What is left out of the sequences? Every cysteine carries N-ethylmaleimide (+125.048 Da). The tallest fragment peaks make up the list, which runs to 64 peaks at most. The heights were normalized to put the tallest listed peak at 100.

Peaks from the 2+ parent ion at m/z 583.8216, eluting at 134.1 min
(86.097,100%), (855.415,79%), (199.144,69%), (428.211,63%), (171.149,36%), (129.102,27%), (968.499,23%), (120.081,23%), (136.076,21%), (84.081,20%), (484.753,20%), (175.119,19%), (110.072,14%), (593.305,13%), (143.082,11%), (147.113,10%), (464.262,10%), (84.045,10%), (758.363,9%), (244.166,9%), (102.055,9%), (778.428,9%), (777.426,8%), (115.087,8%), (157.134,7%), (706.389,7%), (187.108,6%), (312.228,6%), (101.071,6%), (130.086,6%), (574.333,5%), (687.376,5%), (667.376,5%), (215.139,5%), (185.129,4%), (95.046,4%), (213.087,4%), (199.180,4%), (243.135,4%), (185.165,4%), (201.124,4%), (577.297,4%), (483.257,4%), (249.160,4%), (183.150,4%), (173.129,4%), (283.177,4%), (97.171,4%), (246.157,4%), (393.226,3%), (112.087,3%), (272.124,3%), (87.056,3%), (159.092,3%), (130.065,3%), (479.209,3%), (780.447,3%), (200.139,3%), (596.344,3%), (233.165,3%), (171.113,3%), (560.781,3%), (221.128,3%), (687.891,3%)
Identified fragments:
175.119 → y1 +R
758.363 → y5
855.415 → y6 +P
428.211 → y6²⁺
968.499 → y7 +L
484.753 → y7²⁺
199.144 → b2 +VV
312.228 → b3 +L
171.149 → a2
84.045 → Q-NH3 immonium
86.097 → L/I immonium
87.056 → N immonium
101.071 → Q immonium
112.087 → R-NH3 immonium
Rank 1: VVLPCNLQR
Reliability: 0.95
PTMs: only the fixed ones | Formula: C51H87N15O14S | Precursor mass error: +0.8 ppm | Share of listed intensity explained: 57% | Cleavages seen: 4 of 8 | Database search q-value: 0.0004 | Precursor neutral mass: 1165.629 Da | Residues the ladder does not order: C5-Q8

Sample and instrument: The sample was obtained from Drosophila melanogaster. Experimental condition: strain: S2R+; material: cells; genotype: control knockdown (lacZ dsRNA). enzyme=trypsin. Fragmentation was carried out by HCD, with Q Exactive Plus as the instrument.